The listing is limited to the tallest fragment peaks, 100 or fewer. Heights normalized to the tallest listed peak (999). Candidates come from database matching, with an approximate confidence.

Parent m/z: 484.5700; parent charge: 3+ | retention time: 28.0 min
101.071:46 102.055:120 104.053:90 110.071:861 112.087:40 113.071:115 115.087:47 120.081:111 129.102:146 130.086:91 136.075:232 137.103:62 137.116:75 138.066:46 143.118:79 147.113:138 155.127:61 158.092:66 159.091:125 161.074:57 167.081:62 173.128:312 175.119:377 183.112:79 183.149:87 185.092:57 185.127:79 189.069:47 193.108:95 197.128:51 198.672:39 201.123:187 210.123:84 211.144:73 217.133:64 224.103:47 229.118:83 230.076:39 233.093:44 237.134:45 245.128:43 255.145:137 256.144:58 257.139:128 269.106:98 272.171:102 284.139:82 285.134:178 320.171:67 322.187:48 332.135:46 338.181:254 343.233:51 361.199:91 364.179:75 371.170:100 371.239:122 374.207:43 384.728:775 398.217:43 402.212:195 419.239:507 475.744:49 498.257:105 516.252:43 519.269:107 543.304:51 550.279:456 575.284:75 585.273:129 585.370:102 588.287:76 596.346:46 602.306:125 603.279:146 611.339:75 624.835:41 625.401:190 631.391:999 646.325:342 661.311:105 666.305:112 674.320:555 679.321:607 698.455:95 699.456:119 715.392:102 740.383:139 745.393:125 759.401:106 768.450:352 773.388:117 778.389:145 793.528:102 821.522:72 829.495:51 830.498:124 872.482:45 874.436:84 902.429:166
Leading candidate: GRNTSSAVEMPFR
How sure: 99%
Mods: none
Matched intensity: 33%
From protein: Protein lin-9 homolog (LIN9, Q5TKA1)
Protein's organism: Homo sapiens
Precursor neutral mass: 1450.688 Da
Residues the ladder does not order: G1-S5
Peak assignments: 102.06 is imm. E | 104.05 is imm. M | 112.09 is imm. R-NH3 | 120.08 is imm. F | 158.09 is y1-NH3 | 175.12 is y1 | 210.12 is y3^2 | 322.19 is y2 | 402.21 is y3-NH3 | 419.24 is y3 | 516.25 is b5 | 550.28 is y4 | 575.28 is a6 | 585.27 is b6-H2O | 603.28 is b6 | 646.33 is a7 | 661.31 is y5-H2O | 674.32 is b7 | 679.32 is y5 | 745.39 is a8 | 773.39 is b8 | 778.39 is y6 | 874.44 is a9 | 902.43 is b9

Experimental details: Sample source (organism): Homo sapiens. Digested with trypsin. The fragmentation method was HCD.